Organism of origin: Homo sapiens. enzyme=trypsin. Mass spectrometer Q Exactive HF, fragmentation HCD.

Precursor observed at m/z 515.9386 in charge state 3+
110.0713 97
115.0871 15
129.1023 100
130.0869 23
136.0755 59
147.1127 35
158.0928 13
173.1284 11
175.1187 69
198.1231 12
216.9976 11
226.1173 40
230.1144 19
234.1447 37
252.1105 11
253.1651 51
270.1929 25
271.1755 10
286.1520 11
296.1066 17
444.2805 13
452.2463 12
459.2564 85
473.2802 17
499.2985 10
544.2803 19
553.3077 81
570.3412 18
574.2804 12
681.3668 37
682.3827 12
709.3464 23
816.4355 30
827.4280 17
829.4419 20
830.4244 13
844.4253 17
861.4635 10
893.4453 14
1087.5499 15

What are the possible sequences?
- IRPADQYKDPQSK [0.99]

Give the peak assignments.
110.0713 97 ?
115.0871 15 ?
129.1023 100 y1-H2O
130.0869 23 y1-NH3
136.0755 59 immonium Y
147.1127 35 y1
158.0928 13 ?
173.1284 11 ?
175.1187 69 b3-H2O++
198.1231 12 int PQ-CO
216.9976 11 ?
226.1173 40 int PQ
230.1144 19 ?
234.1447 37 y2
252.1105 11 ?
253.1651 51 b2-NH3
270.1929 25 b2
271.1755 10 ?
286.1520 11 ?
296.1066 17 ?
444.2805 13 ?
452.2463 12 ?
459.2564 85 y4
473.2802 17 ?
499.2985 10 ?
544.2803 19 b9++
553.3077 81 b5
570.3412 18 ?
574.2804 12 y5
681.3668 37 b6
682.3827 12 ?
709.3464 23 ?
816.4355 30 a7
827.4280 17 ?
829.4419 20 ?
830.4244 13 ?
844.4253 17 b7
861.4635 10 ?
893.4453 14 ?
1087.5499 15 b9

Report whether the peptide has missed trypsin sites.
The sequence shows 1: after K8.

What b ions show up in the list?
b2, b5, b6, b7 and b9.

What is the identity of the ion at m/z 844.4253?
The signal at m/z 844.4253 corresponds to b7, namely the first 7 residues (IRPADQY), charge 1+.

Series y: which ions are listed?
y1, y2, y4 and y5.